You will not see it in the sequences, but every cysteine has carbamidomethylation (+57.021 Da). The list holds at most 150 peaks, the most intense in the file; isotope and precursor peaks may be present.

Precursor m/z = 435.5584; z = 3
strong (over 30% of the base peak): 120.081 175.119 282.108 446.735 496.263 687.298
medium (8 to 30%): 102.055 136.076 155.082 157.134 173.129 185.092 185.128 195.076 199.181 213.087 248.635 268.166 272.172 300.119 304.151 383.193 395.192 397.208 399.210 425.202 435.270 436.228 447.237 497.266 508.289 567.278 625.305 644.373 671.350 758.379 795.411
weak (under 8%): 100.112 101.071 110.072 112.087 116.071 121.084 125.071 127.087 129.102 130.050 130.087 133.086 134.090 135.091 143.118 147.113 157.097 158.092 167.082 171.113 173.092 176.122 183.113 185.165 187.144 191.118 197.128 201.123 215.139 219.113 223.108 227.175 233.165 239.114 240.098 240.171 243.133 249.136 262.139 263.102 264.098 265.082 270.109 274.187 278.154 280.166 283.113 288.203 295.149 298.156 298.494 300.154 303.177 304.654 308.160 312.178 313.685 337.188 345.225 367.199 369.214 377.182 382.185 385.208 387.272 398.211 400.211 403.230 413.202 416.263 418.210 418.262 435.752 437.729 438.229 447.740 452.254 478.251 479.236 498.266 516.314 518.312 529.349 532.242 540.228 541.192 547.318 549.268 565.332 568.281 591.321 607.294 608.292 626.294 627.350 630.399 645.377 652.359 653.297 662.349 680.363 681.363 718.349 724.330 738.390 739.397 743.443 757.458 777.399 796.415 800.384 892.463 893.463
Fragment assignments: 175.119 = y1, 312.178 = y2, 399.210 = y3, 496.263 = y4, 248.635 = y4²⁺, 625.305 = y5, 738.390 = y6, 795.411 = y7, 892.463 = y8, 446.735 = y8²⁺, 213.087 = b2, 300.119 = b3, 413.202 = b4, 567.278 = b6, 680.363 = b7, 158.092 = y1-NH3, 295.149 = y2-NH3, 382.185 = y3-NH3, 478.251 = y4-H2O, 479.236 = y4-NH3, 607.294 = y5-H2O, 304.151 = y5-H2O²⁺, 777.399 = y7-H2O, 437.729 = y8-H2O²⁺, 195.076 = b2-H2O, 282.108 = b3-H2O, 395.192 = b4-H2O, 549.268 = b6-H2O, 662.349 = b7-H2O, 185.092 = a2, 385.208 = a4, 127.087 = PG-CO internal, 143.118 = GL-CO internal, 155.082 = PG internal, 171.113 = GL internal, 173.129 = SL-CO internal, 183.113 = SL-H2O internal, 201.123 = SL internal, 215.139 = LE-CO internal, 243.133 = LE internal, 268.166 = LPG internal, 300.154 = GLE internal, 397.208 = PGLE internal, 565.332 = PSLPGL internal, 102.055 = imm E, 110.072 = imm H, 112.087 = imm R-NH3, 176.122 = y1+i, 249.136 = y4²⁺+i, 283.113 = b3-H2O+i, 304.654 = y5-H2O²⁺+i, 398.211 = PGLE internal+i, 400.211 = y3+i, 438.229 = y8-H2O²⁺+i, 447.237 = y8²⁺+i, 447.740 = y8²⁺+2i, 497.266 = y4+i, 498.266 = y4+2i, 568.281 = b6+i, 681.363 = b7+i, 739.397 = y6+i, 796.415 = y7+i, 893.463 = y8+i
Top candidate: DPSLPGLEPSHR
Certainty: very high, 99%
Modified residues: none
Chemical formula: C56H89N17O19
Precursor error: +1.0 ppm
Matched intensity: 59%
Protein: Acyl-CoA dehydrogenase family member 10 (ACAD10, Q6JQN1)
Location: 373-384
Protein's organism: Homo sapiens
Residues the ladder does not order: D1-P2

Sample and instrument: The biological material was derived from Homo sapiens. Sample conditions: method: Q Exactive, LC-MS/MS. The protease here was trypsin. MS2 fragmentation method: HCD.